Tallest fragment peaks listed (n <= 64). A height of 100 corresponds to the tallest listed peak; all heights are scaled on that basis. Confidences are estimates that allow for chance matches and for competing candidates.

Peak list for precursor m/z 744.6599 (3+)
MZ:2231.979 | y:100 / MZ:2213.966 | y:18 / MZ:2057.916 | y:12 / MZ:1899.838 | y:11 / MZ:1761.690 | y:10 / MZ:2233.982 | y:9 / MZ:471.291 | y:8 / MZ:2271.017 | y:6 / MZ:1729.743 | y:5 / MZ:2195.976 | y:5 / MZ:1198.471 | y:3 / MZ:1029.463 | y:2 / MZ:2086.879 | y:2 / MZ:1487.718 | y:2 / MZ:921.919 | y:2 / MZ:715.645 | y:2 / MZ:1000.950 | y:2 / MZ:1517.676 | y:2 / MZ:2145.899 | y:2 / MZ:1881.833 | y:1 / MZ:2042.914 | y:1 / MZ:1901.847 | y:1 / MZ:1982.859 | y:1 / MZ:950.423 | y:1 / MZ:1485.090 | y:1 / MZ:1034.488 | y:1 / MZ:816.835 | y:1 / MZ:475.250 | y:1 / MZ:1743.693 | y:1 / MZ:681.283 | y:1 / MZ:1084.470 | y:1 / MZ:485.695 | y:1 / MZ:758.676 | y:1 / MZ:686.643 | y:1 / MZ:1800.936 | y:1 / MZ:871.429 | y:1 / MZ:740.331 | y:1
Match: SSGTGIVNTDIDYNNGDPNIK with a calcium ion in place of two protons (+37.947 Da) (unlocalised) 0.40
Measured neutral mass: 2230.958 Da
Fragment annotation:
* 471.291 = y4
* 871.429 = y8
* 1034.488 = y9
* 1729.743 = y15
* 921.919 = y16^2+
* 1899.838 = y17
* 950.423 = y17^2+
* 1000.950 = y18^2+
* 2057.916 = y19
* 1029.463 = y19^2+
* 686.643 = y19^3+
* 1198.471 = b12
* 1761.690 = b17
* 1881.833 = y17-H2O
* 1982.859 = y18-H2O
* 1743.693 = b17-H2O
* 2231.979 = parent

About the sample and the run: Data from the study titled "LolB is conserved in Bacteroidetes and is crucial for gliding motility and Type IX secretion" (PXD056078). Organism: Flavobacterium johnsoniae. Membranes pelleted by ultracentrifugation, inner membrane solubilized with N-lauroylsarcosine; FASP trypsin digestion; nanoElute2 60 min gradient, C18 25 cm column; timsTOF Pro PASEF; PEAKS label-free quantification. The digesting enzyme was trypsin. The mass spectrometer used for acquisition was timsTOF Pro.